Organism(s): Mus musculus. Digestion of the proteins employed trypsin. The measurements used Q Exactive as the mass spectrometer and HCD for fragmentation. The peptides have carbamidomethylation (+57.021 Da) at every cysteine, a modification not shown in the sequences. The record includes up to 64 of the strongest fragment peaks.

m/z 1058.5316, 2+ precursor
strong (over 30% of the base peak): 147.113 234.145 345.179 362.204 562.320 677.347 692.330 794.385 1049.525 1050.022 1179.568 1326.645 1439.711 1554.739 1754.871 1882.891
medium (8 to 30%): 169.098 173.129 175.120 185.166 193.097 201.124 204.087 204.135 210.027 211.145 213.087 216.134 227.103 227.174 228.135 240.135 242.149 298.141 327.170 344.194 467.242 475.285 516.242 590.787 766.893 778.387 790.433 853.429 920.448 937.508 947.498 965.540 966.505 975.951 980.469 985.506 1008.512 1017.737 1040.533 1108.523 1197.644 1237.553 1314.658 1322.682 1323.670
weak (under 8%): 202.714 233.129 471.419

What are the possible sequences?
RFYPTEWQAFIDSLQSK, probability 99%

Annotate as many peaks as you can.
147.113 y1
173.129 SL-CO internal
201.124 SL internal
216.134 y2-H2O
234.145 y2
242.149 LQ internal
344.194 y3-H2O
345.179 y3-NH3
362.204 y3
467.242 b3
475.285 y4
562.320 y5
677.347 y6
790.433 y7
794.385 b6
937.508 y8
980.469 b7
1049.525 precursor-H2O++
1050.022 precursor-NH3++
1108.523 b8
1179.568 b9
1322.682 y11
1326.645 b10
1439.711 b11
1554.739 b12
1754.871 b14